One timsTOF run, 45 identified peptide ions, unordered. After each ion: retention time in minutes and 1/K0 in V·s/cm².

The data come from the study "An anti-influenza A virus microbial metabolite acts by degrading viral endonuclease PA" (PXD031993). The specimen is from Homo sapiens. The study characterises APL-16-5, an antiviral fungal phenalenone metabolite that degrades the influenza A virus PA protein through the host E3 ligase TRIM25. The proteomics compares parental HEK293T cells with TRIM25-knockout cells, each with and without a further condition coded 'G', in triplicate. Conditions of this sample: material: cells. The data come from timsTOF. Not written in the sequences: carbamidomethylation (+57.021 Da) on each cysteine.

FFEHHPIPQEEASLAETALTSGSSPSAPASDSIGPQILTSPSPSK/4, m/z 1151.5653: 69.8 min, 1/K0 1.042
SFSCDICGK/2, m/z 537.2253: 21.1 min, 1/K0 0.870
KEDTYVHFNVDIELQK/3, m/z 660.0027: 51.5 min, 1/K0 0.882
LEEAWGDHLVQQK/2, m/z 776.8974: 34.5 min, 1/K0 1.071
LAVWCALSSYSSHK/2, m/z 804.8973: 56.5 min, 1/K0 1.092
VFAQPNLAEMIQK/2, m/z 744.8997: 62.3 min, 1/K0 1.039
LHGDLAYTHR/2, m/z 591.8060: 10.0 min, 1/K0 0.950
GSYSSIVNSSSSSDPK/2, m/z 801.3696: 21.6 min, 1/K0 1.048
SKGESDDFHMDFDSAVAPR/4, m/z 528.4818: 43.2 min, 1/K0 0.859
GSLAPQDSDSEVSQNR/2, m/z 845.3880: 16.1 min, 1/K0 1.056
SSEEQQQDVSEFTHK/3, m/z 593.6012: 17.9 min, 1/K0 0.842
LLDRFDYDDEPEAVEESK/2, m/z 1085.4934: 45.4 min, 1/K0 1.202
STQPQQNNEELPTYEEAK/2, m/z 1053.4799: 27.3 min, 1/K0 1.175
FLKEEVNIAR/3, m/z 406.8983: 28.7 min, 1/K0 0.779
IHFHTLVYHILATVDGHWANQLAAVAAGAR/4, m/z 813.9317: 83.5 min, 1/K0 0.976
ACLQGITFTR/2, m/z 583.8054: 43.1 min, 1/K0 0.919
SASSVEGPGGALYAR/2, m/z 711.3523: 29.9 min, 1/K0 0.972
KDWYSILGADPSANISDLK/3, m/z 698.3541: 70.4 min, 1/K0 0.887
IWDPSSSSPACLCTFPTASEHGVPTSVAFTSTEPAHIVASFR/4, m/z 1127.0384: 78.3 min, 1/K0 1.225
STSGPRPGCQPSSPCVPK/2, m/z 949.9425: 15.0 min, 1/K0 1.115
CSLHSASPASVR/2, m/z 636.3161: 10.2 min, 1/K0 0.960
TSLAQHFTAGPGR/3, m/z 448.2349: 23.5 min, 1/K0 0.821
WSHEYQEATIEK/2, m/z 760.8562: 20.8 min, 1/K0 1.012
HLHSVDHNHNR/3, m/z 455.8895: 1.9 min, 1/K0 0.765
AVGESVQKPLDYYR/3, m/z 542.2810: 31.2 min, 1/K0 0.842
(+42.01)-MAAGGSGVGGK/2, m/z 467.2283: 15.4 min, 1/K0 0.860
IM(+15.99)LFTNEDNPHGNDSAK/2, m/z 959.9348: 30.7 min, 1/K0 1.139
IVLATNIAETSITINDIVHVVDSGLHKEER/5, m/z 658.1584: 87.1 min, 1/K0 0.905
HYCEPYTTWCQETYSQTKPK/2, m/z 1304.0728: 33.4 min, 1/K0 1.306
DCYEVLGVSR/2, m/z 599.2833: 39.8 min, 1/K0 0.914
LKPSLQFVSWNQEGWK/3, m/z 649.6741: 64.1 min, 1/K0 0.857
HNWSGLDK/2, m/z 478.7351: 13.5 min, 1/K0 0.812
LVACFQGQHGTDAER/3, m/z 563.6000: 19.5 min, 1/K0 0.840
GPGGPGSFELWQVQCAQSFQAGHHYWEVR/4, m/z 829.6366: 68.7 min, 1/K0 1.038
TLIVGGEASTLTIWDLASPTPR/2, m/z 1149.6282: 85.0 min, 1/K0 1.268
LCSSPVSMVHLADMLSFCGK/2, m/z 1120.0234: 80.4 min, 1/K0 1.264
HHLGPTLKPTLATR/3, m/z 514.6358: 19.0 min, 1/K0 0.878
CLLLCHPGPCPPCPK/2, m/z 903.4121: 37.3 min, 1/K0 1.133
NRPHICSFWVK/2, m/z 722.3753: 33.0 min, 1/K0 1.024
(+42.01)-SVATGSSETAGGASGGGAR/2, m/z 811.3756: 15.2 min, 1/K0 1.105
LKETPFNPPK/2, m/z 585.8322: 22.3 min, 1/K0 0.907
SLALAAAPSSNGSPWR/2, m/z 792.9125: 41.5 min, 1/K0 1.105
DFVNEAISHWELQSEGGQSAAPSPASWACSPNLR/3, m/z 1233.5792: 80.9 min, 1/K0 1.157
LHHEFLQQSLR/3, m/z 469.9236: 21.8 min, 1/K0 0.820
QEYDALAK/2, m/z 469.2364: 17.2 min, 1/K0 0.845